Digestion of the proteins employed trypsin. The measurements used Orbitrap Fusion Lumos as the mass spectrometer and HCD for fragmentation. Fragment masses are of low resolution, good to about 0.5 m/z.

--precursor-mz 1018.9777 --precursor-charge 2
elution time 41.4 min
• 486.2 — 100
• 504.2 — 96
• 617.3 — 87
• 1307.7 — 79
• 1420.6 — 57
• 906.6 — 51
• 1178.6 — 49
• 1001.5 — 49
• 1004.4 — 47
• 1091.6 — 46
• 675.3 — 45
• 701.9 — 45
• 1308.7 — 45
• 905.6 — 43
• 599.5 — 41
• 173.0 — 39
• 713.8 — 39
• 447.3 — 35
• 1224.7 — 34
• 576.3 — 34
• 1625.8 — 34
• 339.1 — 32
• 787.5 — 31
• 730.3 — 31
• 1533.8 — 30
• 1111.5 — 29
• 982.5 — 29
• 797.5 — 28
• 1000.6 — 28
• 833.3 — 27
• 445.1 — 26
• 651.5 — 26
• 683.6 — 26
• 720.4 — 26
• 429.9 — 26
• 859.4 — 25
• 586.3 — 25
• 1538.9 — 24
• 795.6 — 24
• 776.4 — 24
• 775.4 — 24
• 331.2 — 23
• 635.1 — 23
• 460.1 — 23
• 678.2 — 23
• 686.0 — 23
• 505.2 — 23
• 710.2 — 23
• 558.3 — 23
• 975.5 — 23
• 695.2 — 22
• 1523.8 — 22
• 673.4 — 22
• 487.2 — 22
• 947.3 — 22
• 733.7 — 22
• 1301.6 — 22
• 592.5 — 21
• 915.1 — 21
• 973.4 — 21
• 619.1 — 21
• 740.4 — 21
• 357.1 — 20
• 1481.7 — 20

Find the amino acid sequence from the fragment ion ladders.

Precursor (2+) at m/z 1018.9777: neutral mass 2035.941 Da.

y series, read from the C-terminus, starting from water plus a proton (19.018):
y? 447.3: +428.3 = residues not identified by this step
y? 576.3: +129.0 = E
y? 675.3: +99.0 = V
y? 776.4: +101.1 = T
y? 905.6: +129.2 = E
y? 1004.4: +98.8 = V
y? 1091.6: +87.2 = S
y? 1178.6: +87.0 = S
y? 1307.7: +129.1 = E
y? 1420.6: +112.9 = L/I
y? 1533.8: +113.2 = L/I
Gap between the last y ion and the whole peptide (MH+): 503.1 = residues not identified by this step

b-ion ladder, read starting at the N-terminus, from a single proton (1.007):
b? 173.0: +172.0 = perhaps A + T, or D + G (order unknown)
b? 504.2: +331.2 = residues not identified by this step
b? 617.3: +113.1 = L/I
b? 730.3: +113.0 = L/I
b? 859.4: +129.1 = E

Combined: <gap 172.0><gap 331.2>LLESSVETVE<gap 428.3>. These steps give only the mass of each gap. L stands for leucine or isoleucine, which have the same mass.

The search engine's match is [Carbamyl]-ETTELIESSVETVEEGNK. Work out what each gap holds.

The gap of 172.0 is [Carbamyl]-E, calculated 172.048.
The gap of 331.2 is TTE, calculated 331.138.
The gap of 428.3 is EGNK, calculated 428.202.
Its calculated mass is 2035.943 Da, and the precursor gives 2035.941.

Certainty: 85%
Fragment matches: 173.0: b1, 447.3: y4, 486.2: b4-H2O, 487.2: b4-H2O+i, 504.2: b4, 505.2: b4+i, 558.3: y5-H2O, 576.3: y5, 617.3: b5, 675.3: y6, 730.3: b6, 776.4: y7, 859.4: b7, 905.6: y8, 1004.4: y9, 1091.6: y10, 1178.6: y11, 1307.7: y12, 1308.7: y12+i, 1420.6: y13, 1533.8: y14